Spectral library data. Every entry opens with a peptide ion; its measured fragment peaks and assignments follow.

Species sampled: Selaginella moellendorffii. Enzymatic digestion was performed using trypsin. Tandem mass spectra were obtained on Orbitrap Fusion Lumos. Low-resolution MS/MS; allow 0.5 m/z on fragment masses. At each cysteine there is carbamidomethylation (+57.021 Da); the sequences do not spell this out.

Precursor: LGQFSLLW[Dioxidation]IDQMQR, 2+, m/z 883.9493
303.3 9 y2
434.4 11 y3
562.4 29 y4
563.4 10 y4 13C
628.6 13 b6-H2O
629.5 15 b6-NH3
646.5 13 b6
677.5 82 y5
678.5 27 y5 13C
735.2 14 y11++
741.6 15 b7-H2O
742.7 12
743.7 8
759.6 34 b7
760.6 9 b7 13C
789.7 9
790.6 46 y6
791.5 15 y6 13C
799.9 12
827.2 25
849.6 8
852.5 10
854.0 12
854.9 10
857.4 11
862.7 16
864.0 15
865.4 13
866.6 53
867.6 14
870.3 18
872.6 11
873.5 8
875.3 23 precursor-H2O++
876.2 9
960.8 13
977.7 23 b8
978.8 9 b8 13C
991.8 16
992.7 9
1008.7 84 y7
1009.7 62 y7 13C
1010.7 12
1073.9 15
1090.9 28 b9
1091.8 33
1102.8 11
1121.8 100 y8
1122.7 58 y8 13C
1123.8 17
1205.9 26 b10
1206.9 23 b10 13C
1208.0 9
1234.9 23 y9
1235.9 26
1236.9 9
1321.9 36 y10
1322.9 42
1334.0 17 b11
1334.8 10
1465.1 10
1469.1 11 y11
1470.1 19
1471.1 9
How sure: 0.90

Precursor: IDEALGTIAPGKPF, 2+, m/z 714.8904
263.3 6 y2
543.3 6
545.4 100 y5
546.4 22 y5 13C
616.5 34 y6
617.4 19
629.0 10
639.7 9
641.5 22
655.7 7
660.1 6
662.7 6
669.0 7
678.0 6
679.4 7
683.3 6
684.2 6
685.3 6
689.1 20
693.3 8
694.8 10
696.6 31
697.6 32
698.5 6
700.7 10 b7
701.9 12
703.6 20
705.1 13
706.2 29 precursor-H2O++
722.3 6
748.7 8
749.5 6
769.5 7
773.0 14
783.6 6
795.6 20 b8-H2O
796.4 12 b8-H2O 13C
798.0 6
813.6 35 b8
814.7 7 b8 13C
830.8 6 y8
846.8 10
847.6 13
848.7 8
849.5 6
854.7 6
855.8 6
865.9 6
866.7 38 b9-H2O
867.6 22 b9-H2O 13C
883.0 6
884.7 65 b9
885.8 24 b9 13C
887.7 12 y9
888.8 7 y9 13C
894.8 56
947.2 6
951.3 6
955.7 13
999.3 7
1001.1 5
1071.8 7 y11
1166.9 38 b12
1167.8 10 b12 13C
How sure: 0.99